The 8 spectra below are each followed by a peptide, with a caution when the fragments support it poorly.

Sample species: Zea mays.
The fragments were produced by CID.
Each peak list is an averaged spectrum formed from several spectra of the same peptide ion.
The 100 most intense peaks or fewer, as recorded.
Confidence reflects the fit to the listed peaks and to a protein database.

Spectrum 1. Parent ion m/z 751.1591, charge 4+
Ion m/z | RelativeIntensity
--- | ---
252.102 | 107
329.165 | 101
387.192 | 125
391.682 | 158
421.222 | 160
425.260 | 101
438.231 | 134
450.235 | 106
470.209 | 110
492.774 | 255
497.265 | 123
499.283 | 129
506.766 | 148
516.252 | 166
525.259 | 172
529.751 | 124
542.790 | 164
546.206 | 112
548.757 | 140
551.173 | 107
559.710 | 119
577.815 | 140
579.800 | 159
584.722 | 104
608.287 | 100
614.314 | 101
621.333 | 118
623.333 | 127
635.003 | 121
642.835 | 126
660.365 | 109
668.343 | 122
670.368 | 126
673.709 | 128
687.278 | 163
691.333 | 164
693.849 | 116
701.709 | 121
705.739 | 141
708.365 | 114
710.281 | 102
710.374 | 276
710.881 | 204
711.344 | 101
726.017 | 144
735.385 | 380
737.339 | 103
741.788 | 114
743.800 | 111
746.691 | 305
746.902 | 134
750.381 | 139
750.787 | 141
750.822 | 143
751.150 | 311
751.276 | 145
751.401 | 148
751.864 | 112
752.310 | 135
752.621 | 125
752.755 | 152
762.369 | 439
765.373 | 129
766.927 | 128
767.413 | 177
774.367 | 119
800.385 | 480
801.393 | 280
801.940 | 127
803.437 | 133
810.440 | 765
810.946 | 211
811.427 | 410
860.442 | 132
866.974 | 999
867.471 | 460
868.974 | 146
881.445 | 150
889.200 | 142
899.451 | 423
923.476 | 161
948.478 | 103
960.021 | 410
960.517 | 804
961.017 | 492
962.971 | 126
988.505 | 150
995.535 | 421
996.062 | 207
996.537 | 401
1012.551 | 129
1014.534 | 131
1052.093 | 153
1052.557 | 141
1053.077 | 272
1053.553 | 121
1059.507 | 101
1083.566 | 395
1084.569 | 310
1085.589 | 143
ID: EKDGIWAVLAWLSIIAFKNKDNLGGDK
ID confidence: very likely
Modifications: none | Elemental formula: C139H217N35O39 | Order not fixed by the main ion series: E1-A7, I15-K27
Fragment annotation:
- 387.192: int WLS
- 391.682: b7-H2O(2+)
- 450.235: b8(2+)
- 506.766: b9(2+)
- 525.259: b5-H2O
- 701.709: y19(3+)
- 710.374: y13(2+)
- 710.881: y13(2+) 13C
- 711.344: b6-H2O
- 735.385: b13(2+)
- 746.902: prec-NH3(4+)
- 751.150: prec(4+)
- 751.401: prec(4+) 13C
- 766.927: y14(2+)
- 800.385: b7
- 801.393: b7 13C
- 801.940: y15-NH3(2+)
- 810.440: y15(2+)
- 810.946: y15(2+) 13C
- 866.974: y16(2+)
- 867.471: y16(2+) 13C
- 881.445: b8-H2O
- 899.451: b8
- 948.478: b17-H2O(2+)
- 960.021: y17(2+)
- 960.517: y17(2+) 13C
- 961.017: y17(2+) 13C2
- 995.535: y18(2+)
- 1012.551: b9
- 1052.093: y19(2+)
- 1083.566: b10
- 1084.569: b10 13C
- 1085.589: b10 13C2

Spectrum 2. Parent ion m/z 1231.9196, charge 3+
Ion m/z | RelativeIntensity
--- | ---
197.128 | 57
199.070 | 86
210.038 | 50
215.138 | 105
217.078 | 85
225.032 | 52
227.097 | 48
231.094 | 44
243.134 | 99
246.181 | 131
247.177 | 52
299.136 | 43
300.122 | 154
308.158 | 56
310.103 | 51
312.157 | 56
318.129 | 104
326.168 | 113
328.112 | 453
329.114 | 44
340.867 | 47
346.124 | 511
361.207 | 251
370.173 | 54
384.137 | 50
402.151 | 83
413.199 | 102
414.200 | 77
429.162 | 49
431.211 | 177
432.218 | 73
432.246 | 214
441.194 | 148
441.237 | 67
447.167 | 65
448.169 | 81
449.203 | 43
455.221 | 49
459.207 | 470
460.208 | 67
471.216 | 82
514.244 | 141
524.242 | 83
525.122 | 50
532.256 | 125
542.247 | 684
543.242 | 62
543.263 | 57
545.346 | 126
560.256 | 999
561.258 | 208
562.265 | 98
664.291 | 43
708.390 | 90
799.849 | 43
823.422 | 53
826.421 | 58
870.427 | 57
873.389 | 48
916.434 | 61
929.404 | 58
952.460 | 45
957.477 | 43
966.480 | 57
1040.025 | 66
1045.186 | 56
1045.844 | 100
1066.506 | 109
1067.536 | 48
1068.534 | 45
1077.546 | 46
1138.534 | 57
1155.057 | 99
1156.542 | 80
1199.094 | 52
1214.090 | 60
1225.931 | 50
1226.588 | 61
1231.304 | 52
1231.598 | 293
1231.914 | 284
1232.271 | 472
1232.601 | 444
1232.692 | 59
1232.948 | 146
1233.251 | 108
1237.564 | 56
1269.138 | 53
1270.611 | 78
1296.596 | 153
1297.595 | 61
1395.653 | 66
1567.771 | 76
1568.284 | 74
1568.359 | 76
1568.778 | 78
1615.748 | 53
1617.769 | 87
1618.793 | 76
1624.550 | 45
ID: ESELTPSNAN(+0.98)ILDGRYAVFGYVTENEDYLADVK
ID confidence: likely
Other candidates: ESELTPSN(+0.98)ANILDGRYAVFGYVTENEDYLADVK (long shot)
Fragment annotation (best match):
- 197.128: int LT-H2O
- 199.070: b2-H2O
- 215.138: int LT
- 217.078: b2
- 231.094: int TE
- 243.134: int EL
- 246.181: y2
- 299.136: int PSN
- 318.129: a3
- 328.112: b3-H2O
- 329.114: b3-H2O 13C
- 346.124: b3
- 361.207: y3
- 370.173: int PSNA
- 414.200: int NAN(+0.98)I
- 431.211: a4
- 432.218: a4 13C
- 432.246: y4
- 441.194: b4-H2O
- 441.237: int ELTP
- 459.207: b4
- 460.208: b4 13C
- 532.256: a5
- 542.247: b5-H2O
- 543.242: b5-H2O 13C
- 560.256: b5
- 561.258: b5 13C
- 562.265: b5 13C2
- 708.390: y6
- 823.422: y7
- 873.389: y15-NH3(2+)
- 929.404: b9
- 952.460: y8
- 957.477: b18-H2O(2+)
- 966.480: b18(2+)
- 1066.506: y9
- 1155.057: y20(2+)
- 1225.931: prec-H2O(3+)
- 1231.914: prec(3+)
- 1270.611: b12
- 1296.596: y11
- 1297.595: y11 13C
- 1395.653: y12
- 1567.771: y28(2+)
- 1568.284: y28(2+) 13C
- 1568.778: y28(2+) 13C2
- 1615.748: y14

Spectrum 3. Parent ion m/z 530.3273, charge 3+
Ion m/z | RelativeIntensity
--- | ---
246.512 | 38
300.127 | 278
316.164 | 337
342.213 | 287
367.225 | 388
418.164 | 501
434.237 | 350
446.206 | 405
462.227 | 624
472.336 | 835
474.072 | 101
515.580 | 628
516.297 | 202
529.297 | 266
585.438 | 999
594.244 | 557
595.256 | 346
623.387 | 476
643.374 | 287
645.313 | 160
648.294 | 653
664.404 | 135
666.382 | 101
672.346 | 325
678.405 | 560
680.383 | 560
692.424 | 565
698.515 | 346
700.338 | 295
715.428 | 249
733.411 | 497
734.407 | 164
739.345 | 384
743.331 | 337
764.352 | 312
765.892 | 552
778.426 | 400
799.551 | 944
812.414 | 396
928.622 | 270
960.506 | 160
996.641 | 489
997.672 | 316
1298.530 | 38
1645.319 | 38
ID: FSNLISQTLLVLLK
ID confidence: very likely
Modifications: none | Elemental formula: C75H129N17O20 | Order not fixed by the main ion series: F1-L4, I5-Q7, V11-K14
Fragment annotation:
- 434.237: a4
- 462.227: b4
- 472.336: y4
- 585.438: y5
- 645.313: b6-NH3
- 698.515: y6
- 799.551: y7
- 996.641: y9-H2O

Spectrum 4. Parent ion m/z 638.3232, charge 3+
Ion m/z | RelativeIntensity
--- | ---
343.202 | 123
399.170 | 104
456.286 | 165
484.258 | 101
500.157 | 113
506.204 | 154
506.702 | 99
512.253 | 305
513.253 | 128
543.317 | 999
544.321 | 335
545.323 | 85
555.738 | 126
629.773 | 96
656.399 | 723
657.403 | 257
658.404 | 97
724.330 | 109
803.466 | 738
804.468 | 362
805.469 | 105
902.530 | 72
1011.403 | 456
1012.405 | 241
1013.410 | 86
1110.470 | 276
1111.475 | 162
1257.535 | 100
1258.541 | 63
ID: GFHGIPDGN(+0.98)DVFLSLPAR
ID confidence: near certain
Modifications: deamidation on N9 | Elemental formula: C87H129N23O26 | Order not fixed by the main ion series: G1-G4, P6-D7, G8-D10, P16-R18
Fragment annotation:
- 343.202: y3
- 399.170: b4
- 456.286: y4
- 484.258: a5
- 500.157: int PDGN(+0.98)D
- 506.204: b10(2+)
- 506.702: b10(2+) 13C
- 512.253: b5
- 513.253: b5 13C
- 543.317: y5
- 544.321: y5 13C
- 545.323: y5 13C2
- 555.738: b11(2+)
- 656.399: y6
- 657.403: y6 13C
- 658.404: y6 13C2
- 724.330: b7
- 803.466: y7
- 804.468: y7 13C
- 805.469: y7 13C2
- 902.530: y8
- 1011.403: b10
- 1012.405: b10 13C
- 1013.410: b10 13C2
- 1110.470: b11
- 1111.475: b11 13C
- 1257.535: b12
- 1258.541: b12 13C

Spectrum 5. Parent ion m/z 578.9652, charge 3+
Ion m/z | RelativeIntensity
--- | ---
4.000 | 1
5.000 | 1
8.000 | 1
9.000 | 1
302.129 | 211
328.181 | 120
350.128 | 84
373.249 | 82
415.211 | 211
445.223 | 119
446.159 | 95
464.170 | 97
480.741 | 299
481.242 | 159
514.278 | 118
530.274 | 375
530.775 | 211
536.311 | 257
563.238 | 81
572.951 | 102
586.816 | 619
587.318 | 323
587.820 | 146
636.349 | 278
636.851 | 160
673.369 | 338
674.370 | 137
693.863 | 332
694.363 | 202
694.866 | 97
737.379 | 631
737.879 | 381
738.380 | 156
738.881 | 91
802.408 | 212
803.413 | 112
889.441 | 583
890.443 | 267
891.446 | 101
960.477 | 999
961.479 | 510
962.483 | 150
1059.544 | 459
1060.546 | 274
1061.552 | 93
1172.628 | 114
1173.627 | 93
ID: GGFSDVLVASEHYVVR
ID confidence: near certain
Modifications: none | Elemental formula: C78H119N21O24 | Order not fixed by the main ion series: G1-F3, V14-R16
Fragment annotation:
- 302.129: int SDV
- 328.181: int DVL
- 350.128: int FSD
- 373.249: y3
- 415.211: int SDVL
- 445.223: y7(2+)
- 446.159: b5-H2O
- 464.170: b5
- 480.741: y8(2+)
- 481.242: y8(2+) 13C
- 530.274: y9(2+)
- 530.775: y9(2+) 13C
- 536.311: y4
- 563.238: b6
- 572.951: prec-H2O(3+)
- 586.816: y10(2+)
- 587.318: y10(2+) 13C
- 587.820: y10(2+) 13C2
- 636.349: y11(2+)
- 636.851: y11(2+) 13C
- 673.369: y5
- 674.370: y5 13C
- 693.863: y12(2+)
- 694.363: y12(2+) 13C
- 694.866: y12(2+) 13C2
- 737.379: y13(2+)
- 737.879: y13(2+) 13C
- 738.380: y13(2+) 13C2
- 738.881: y13(2+) 13C3
- 802.408: y6
- 803.413: y6 13C
- 889.441: y7
- 890.443: y7 13C
- 891.446: y7 13C2
- 960.477: y8
- 961.479: y8 13C
- 962.483: y8 13C2
- 1059.544: y9
- 1060.546: y9 13C
- 1061.552: y9 13C2
- 1172.628: y10
- 1173.627: y10 13C

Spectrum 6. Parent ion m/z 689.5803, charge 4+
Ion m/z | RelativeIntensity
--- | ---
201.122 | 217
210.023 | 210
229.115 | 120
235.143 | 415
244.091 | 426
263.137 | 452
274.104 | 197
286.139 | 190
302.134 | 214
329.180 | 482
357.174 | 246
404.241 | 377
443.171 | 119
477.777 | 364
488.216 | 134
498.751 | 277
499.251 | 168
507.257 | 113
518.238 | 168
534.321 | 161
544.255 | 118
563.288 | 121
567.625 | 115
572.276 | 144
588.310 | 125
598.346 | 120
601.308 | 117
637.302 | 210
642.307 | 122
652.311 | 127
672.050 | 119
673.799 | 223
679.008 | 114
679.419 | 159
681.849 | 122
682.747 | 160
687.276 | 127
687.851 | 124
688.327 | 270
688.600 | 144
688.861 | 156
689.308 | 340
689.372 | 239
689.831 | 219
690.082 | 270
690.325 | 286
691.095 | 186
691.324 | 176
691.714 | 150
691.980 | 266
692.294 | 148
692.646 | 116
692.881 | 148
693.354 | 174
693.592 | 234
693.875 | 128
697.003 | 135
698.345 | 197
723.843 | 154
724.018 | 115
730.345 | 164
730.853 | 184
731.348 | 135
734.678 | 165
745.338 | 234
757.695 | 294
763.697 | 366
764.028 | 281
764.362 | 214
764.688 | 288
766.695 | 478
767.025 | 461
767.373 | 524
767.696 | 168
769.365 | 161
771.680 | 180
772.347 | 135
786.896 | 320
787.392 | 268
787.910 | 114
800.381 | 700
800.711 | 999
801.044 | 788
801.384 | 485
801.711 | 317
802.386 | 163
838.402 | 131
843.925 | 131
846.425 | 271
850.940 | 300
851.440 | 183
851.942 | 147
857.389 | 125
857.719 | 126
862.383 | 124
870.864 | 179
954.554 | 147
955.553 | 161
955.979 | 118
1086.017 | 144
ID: GADITGADFTDVPLRDDQREYLC(+57.02)K
ID confidence: very likely
Modifications: carbamidomethylation on C23 | Elemental formula: C117H183N33O42S | Order not fixed by the main ion series: G1-D3, G6-A7, D8-D11, V12-D17, Q18-K24
Fragment annotation:
- 244.091: b3
- 329.180: a4
- 357.174: b4
- 498.751: y7(2+)
- 499.251: y7(2+) 13C
- 724.018: y17(3+)
- 766.695: y19(3+)
- 767.025: y19(3+) 13C
- 800.381: y20(3+)
- 800.711: y20(3+) 13C
- 801.044: y20(3+) 13C2
- 801.384: y20(3+) 13C3
- 846.425: y13(2+)

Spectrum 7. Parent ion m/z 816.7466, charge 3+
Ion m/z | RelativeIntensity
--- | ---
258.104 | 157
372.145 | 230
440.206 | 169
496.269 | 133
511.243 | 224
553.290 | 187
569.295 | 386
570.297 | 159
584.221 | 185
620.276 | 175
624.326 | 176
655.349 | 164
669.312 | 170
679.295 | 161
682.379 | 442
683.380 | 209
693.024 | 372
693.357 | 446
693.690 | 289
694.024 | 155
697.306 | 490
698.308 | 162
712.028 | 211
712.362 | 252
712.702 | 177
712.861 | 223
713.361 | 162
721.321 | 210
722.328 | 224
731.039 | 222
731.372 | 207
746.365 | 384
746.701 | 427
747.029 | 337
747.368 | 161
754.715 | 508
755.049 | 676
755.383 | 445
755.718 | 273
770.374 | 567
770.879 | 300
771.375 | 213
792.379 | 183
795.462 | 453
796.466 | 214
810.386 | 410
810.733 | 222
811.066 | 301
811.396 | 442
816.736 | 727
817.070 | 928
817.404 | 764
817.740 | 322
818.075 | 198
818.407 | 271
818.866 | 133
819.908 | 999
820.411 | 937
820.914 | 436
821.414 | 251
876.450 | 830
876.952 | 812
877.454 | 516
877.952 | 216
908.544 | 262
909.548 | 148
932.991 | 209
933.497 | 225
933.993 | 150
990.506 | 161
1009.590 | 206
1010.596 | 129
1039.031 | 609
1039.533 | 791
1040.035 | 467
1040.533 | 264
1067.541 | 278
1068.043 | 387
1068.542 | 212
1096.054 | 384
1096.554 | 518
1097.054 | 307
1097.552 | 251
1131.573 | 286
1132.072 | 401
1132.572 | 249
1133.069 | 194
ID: GEAGGPDLIVDDGGDATLLIHEGVK
ID confidence: near certain
Modifications: none | Elemental formula: C105H170N28O39 | Order not fixed by the main ion series: G1-E2, G13-A16, H21-K25
Fragment annotation:
- 258.104: b3
- 372.145: b5
- 569.295: y5
- 570.297: y5 13C
- 584.221: b7
- 655.349: y13(2+)
- 669.312: a8
- 679.295: b8-H2O
- 682.379: y6
- 683.380: y6 13C
- 697.306: b8
- 698.308: b8 13C
- 731.039: y22(3+)
- 731.372: y22(3+) 13C
- 754.715: y23(3+)
- 755.049: y23(3+) 13C
- 755.383: y23(3+) 13C2
- 755.718: y23(3+) 13C3
- 770.374: y15(2+)
- 770.879: y15(2+) 13C
- 771.375: y15(2+) 13C2
- 792.379: b9-H2O
- 795.462: y7
- 796.466: y7 13C
- 810.386: b9
- 810.733: prec-H2O(3+)
- 811.066: prec-H2O(3+) 13C
- 811.396: prec-H2O(3+) 13C2
- 816.736: prec(3+)
- 817.070: prec(3+) 13C
- 817.404: prec(3+) 13C2
- 817.740: prec(3+) 13C3
- 819.908: y16(2+)
- 820.411: y16(2+) 13C
- 820.914: y16(2+) 13C2
- 821.414: y16(2+) 13C3
- 876.450: y17(2+)
- 876.952: y17(2+) 13C
- 877.454: y17(2+) 13C2
- 877.952: y17(2+) 13C3
- 908.544: y8
- 909.548: y8 13C
- 932.991: y18(2+)
- 933.497: y18(2+) 13C
- 933.993: y18(2+) 13C2
- 990.506: y19(2+)
- 1009.590: y9
- 1010.596: y9 13C
- 1039.031: y20(2+)
- 1039.533: y20(2+) 13C
- 1040.035: y20(2+) 13C2
- 1040.533: y20(2+) 13C3
- 1067.541: y21(2+)
- 1068.043: y21(2+) 13C
- 1068.542: y21(2+) 13C2
- 1096.054: y22(2+)
- 1096.554: y22(2+) 13C
- 1097.054: y22(2+) 13C2
- 1097.552: y22(2+) 13C3
- 1131.573: y23(2+)
- 1132.072: y23(2+) 13C
- 1132.572: y23(2+) 13C2
- 1133.069: y23(2+) 13C3

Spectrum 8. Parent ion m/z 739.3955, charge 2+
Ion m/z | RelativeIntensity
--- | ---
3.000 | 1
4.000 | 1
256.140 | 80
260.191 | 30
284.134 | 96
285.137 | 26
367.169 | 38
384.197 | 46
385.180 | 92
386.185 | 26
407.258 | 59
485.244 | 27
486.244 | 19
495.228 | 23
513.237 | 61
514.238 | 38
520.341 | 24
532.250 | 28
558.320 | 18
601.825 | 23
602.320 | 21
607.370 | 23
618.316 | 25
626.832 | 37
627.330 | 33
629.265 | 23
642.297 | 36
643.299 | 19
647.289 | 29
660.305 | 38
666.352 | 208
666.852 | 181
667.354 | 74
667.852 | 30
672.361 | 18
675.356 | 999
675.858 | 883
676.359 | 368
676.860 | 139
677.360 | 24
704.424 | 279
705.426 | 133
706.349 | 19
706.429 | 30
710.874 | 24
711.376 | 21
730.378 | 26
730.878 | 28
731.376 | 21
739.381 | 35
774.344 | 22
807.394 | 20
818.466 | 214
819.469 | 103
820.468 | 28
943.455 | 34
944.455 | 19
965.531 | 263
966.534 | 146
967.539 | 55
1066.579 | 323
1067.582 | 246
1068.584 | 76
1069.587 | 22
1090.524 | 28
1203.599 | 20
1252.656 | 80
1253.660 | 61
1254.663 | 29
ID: GAPWTFNPSLFLK
ID confidence: near certain
Modifications: none | Elemental formula: C73H104N16O17 | Order not fixed by the main ion series: L12-K13
Fragment annotation:
- 256.140: int PW-CO
- 260.191: y2
- 284.134: int PW
- 285.137: int PW 13C
- 367.169: int PWT-H2O
- 385.180: int PWT
- 386.185: int PWT 13C
- 407.258: y3
- 485.244: a5
- 495.228: b5-H2O
- 513.237: b5
- 514.238: b5 13C
- 520.341: y4
- 532.250: int PWTF
- 558.320: int PSLFL
- 607.370: y5
- 618.316: y10-NH3(2+)
- 626.832: y10(2+)
- 627.330: y10(2+) 13C
- 642.297: b6-H2O
- 643.299: b6-H2O 13C
- 660.305: b6
- 666.352: y11-H2O(2+)
- 666.852: y11-H2O(2+) 13C
- 667.354: y11-H2O(2+) 13C2
- 667.852: y11-H2O(2+) 13C3
- 675.356: y11(2+)
- 675.858: y11(2+) 13C
- 676.359: y11(2+) 13C2
- 676.860: y11(2+) 13C3
- 704.424: y6
- 705.426: y6 13C
- 706.429: y6 13C2
- 710.874: y12(2+)
- 711.376: y12(2+) 13C
- 730.378: prec-H2O(2+)
- 730.878: prec-NH3(2+)
- 731.376: prec-NH3(2+) 13C
- 739.381: prec(2+)
- 774.344: b7
- 818.466: y7
- 819.469: y7 13C
- 820.468: y7 13C2
- 965.531: y8
- 966.534: y8 13C
- 967.539: y8 13C2
- 1066.579: y9
- 1067.582: y9 13C
- 1068.584: y9 13C2
- 1069.587: y9 13C3
- 1252.656: y10
- 1253.660: y10 13C
- 1254.663: y10 13C2